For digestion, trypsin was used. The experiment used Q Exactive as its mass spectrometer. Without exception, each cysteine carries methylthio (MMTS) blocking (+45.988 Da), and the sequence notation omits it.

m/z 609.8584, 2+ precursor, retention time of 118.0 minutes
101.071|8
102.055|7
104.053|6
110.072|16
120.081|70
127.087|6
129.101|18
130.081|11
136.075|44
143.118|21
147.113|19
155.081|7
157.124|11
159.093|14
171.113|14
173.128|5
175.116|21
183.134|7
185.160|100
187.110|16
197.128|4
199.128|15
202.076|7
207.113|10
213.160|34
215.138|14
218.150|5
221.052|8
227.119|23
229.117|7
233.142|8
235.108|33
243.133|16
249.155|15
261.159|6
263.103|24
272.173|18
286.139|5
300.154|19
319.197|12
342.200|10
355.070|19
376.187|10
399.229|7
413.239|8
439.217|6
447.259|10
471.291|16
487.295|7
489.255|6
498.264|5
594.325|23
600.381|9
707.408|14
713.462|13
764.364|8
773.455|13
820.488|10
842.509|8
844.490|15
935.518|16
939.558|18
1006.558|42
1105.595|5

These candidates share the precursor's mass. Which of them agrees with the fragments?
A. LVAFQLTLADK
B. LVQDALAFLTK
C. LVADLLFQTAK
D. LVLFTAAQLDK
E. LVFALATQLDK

C.

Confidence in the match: almost certain
Fragment ions:
  120.081 F immonium
  1006.558 y9
  213.160 b2
  594.325 y5
  300.154 int(ADL)
  147.113 y1
  129.101 y1-18
  935.518 y8
  707.408 y6
  319.197 y3
  820.488 y7
  447.259 y4
  342.200 int(DLL)
  413.239 int(ADLL)
  101.071 Q immonium
  399.229 b4
  218.150 y2
  286.139 int(VAD)